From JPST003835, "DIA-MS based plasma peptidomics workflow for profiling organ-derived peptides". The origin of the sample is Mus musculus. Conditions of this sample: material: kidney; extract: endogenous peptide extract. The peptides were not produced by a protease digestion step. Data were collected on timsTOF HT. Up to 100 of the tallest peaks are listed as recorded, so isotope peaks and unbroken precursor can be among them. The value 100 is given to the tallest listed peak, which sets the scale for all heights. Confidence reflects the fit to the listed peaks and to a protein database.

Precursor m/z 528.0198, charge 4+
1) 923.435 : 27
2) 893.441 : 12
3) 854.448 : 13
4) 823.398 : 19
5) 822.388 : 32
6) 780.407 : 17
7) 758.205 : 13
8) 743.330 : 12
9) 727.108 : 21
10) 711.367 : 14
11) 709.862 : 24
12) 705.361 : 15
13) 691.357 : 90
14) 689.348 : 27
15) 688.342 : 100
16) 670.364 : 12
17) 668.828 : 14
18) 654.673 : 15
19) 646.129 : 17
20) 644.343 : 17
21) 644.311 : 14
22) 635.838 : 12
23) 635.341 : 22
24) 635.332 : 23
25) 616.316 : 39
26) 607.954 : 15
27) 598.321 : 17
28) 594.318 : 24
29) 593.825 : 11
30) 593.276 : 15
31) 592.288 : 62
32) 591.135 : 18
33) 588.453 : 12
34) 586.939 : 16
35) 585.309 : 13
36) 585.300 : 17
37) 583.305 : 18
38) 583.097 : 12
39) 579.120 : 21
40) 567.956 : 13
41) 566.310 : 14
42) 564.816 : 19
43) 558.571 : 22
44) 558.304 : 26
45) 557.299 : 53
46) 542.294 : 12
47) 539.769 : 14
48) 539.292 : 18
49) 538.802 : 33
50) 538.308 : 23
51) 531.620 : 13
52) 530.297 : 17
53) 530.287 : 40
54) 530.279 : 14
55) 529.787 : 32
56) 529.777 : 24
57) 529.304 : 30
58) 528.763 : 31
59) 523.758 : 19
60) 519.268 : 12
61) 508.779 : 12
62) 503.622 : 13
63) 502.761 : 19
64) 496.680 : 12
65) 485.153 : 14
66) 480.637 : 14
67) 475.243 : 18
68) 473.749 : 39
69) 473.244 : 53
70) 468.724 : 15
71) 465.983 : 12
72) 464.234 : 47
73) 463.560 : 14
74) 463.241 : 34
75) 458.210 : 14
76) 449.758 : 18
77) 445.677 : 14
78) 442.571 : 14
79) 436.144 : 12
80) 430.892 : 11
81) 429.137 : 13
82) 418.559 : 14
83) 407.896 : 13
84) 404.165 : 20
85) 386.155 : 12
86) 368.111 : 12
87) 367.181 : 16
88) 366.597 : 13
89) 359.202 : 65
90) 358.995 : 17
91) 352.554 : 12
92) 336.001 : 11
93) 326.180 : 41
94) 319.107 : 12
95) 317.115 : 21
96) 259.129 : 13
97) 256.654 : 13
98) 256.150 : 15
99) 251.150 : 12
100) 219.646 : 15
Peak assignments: 326.180 y3 +HLG, 463.241 y4 +H, 592.288 y5 +E, 691.357 y6 +V, 822.388 y7 +M, 923.435 y8 +T, 711.367 y12(2+), 359.202 b3 +RTT, 557.299 b5 +PT, 688.342 b6 +M, 473.244 b8(2+) +KE, 529.787 b9(2+) +L, 593.825 b10(2+) +Q, 644.343 b11(2+) +T, 709.862 b12(2+) +M, 539.292 b5-H2O, 464.234 b8-H2O(2+), 585.300 b10-NH3(2+), 635.332 b11-H2O(2+), 523.758 p-NH3(4+), 386.155 internal-EHH-H2O, 404.165 internal-EHH, 473.749 b8(2+) iso1, 530.287 b9(2+) iso1, 558.304 b5 iso1, 635.838 b11-H2O(2+) iso1, 689.348 b6 iso1, 823.398 y7 iso1
Ranking:
1) RTTPTMKELQTMVEHHLG: 99%
Molecular formula: C89H149N27O28S2
Precursor error: -0.3 ppm
Cleavages seen: 11 of 17
Protein match: Protein phosphatase 1 regulatory subunit 1A (Ppp1r1a, Q9ERT9)
Location: 76-93
Precursor neutral mass: 2108.050 Da
Stretches of unproven order: R1-T3, P4-T5, K7-E8, H16-G18